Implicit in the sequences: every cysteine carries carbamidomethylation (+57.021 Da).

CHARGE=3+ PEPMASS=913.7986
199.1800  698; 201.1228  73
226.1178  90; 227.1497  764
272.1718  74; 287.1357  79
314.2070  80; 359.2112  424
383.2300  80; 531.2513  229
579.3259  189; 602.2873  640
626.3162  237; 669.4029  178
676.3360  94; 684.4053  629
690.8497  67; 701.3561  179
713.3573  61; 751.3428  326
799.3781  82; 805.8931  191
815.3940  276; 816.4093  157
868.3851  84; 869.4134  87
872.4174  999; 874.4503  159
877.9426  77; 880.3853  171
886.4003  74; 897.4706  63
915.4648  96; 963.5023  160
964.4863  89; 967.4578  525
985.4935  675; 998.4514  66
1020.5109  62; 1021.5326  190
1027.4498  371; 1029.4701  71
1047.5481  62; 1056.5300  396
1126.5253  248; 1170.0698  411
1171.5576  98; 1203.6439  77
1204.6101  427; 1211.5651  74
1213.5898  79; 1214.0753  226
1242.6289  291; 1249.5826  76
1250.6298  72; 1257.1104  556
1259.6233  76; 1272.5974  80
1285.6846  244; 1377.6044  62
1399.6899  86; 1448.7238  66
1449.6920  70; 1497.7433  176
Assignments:
  272.1718 y2
  531.2513 y5
  602.2873 y6
  701.3561 y7
  872.4174 y9
  985.4935 y10
  1056.5300 y11
  1242.6289 y12
  1020.5109 y19²⁺
  1170.0698 y22²⁺
  1213.5898 y23²⁺
  1257.1104 y24²⁺
  314.2070 b3
  815.3940 b8
  1497.7433 b14
  877.9426 b16²⁺
  383.2300 b4-H2O
  690.8497 b13-H2O²⁺
  869.4134 b16-NH3²⁺
  199.1800 a2
  201.1228 LS internal
Putative IDs: {"LLSSPSDDVREQAVWALGNVAGDSPR": "99%"}
PTMs: none
Elemental formula: C117H187N35O41
Precursor error: +4.2 ppm
Bond coverage: 13 of 25
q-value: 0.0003
Observed mass: 2738.374 Da
Residues whose order the peaks leave open: P5-D7, V9-V14, G18-N19, G22-S24, P25-R26

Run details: Sample origin: Musa AAB Group. Experimental condition: material: fruit pulp; extract: phenol extraction, ammonium acetate precipitation, tryptic digest. The proteins were cleaved with trypsin. These spectra were measured on Q Exactive.